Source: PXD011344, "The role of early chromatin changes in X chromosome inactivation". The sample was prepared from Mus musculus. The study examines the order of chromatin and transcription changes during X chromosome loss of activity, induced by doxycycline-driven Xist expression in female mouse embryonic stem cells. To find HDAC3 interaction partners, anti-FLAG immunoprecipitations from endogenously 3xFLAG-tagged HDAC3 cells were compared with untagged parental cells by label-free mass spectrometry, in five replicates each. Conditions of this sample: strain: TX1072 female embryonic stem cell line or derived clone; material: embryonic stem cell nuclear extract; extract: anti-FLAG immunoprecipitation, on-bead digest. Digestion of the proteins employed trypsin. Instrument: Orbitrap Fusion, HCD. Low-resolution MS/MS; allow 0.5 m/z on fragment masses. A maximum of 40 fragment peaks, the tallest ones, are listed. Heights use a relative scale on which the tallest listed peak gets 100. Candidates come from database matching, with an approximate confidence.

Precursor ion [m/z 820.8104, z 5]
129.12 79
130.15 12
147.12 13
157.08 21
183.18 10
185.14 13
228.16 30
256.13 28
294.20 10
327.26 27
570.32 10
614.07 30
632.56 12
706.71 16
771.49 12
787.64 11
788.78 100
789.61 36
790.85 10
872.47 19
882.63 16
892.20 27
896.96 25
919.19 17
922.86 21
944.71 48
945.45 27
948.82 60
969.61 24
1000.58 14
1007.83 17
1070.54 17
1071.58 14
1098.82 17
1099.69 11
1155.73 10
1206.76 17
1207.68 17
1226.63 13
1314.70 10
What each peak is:
* 147.12 = y1
* 872.47 = y7
* 1000.58 = y8
* 1226.63 = y10
* 614.07 = y10^2
* 788.78 = y13^2
* 1098.82 = y18^2
* 1206.76 = y20^2
* 228.16 = b2
* 327.26 = b3
* 896.96 = b17^2
* 129.12 = y1-H2O
* 771.49 = y6 or b7
Peptide matches:
#1 VKVPLPHSILSESSDVCLFTKDEFDSPEQTEGFYKK | 90%
PTMs: none | Theoretical neutral mass: 4099.0136 Da | Share of listed intensity explained: 43% | Species: Mus musculus